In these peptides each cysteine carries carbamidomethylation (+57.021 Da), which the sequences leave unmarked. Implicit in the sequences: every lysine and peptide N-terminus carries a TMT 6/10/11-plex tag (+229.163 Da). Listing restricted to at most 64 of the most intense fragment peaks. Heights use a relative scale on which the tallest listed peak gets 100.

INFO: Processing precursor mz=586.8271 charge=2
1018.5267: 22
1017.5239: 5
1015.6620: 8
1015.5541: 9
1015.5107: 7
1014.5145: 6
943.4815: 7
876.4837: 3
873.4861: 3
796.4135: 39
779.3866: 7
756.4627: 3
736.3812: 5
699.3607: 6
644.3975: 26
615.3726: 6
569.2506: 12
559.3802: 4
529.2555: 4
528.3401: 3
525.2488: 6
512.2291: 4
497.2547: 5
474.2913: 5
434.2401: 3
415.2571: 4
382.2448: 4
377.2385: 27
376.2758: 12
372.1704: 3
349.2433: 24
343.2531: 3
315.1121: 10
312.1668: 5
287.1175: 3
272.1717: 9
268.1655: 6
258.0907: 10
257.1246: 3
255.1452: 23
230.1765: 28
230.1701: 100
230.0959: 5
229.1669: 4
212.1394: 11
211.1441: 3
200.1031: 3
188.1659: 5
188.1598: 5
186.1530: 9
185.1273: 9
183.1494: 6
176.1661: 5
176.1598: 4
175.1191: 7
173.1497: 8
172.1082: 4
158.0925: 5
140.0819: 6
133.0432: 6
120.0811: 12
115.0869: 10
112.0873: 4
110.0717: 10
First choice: FPLGPCPR
ID confidence: 98%
PTMs: only the fixed ones | Calculated monoisotopic mass: 1171.6375 Da | Share of listed intensity explained: 56% | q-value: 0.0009 | Species: Homo sapiens | Neutral mass: 1171.640 Da
Ion assignments: 112.0873 -> imm R-NH3, 120.0811 -> imm F, 133.0432 -> imm C(cam), 158.0925 -> y1-NH3, 175.1191 -> y1, 230.1701 -> intact tag, 255.1452 -> y2-NH3, 268.1655 -> int(PLG), 272.1717 -> y2, 315.1121 -> int(GPC), 349.2433 -> a1, 377.2385 -> b1, 474.2913 -> b2, 512.2291 -> y4-NH3, 525.2488 -> int(PLGPC), 529.2555 -> y4, 559.3802 -> a3, 569.2506 -> y5-NH3, 644.3975 -> b4, 699.3607 -> y6, 779.3866 -> y7-NH3, 796.4135 -> y7

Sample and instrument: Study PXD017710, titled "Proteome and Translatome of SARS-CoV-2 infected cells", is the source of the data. Source species: Homo sapiens. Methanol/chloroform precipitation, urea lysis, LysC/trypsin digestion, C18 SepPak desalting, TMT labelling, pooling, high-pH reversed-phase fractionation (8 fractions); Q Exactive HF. For digestion, trypsin was used. Spectra from Q Exactive HF, fragmentation method HCD.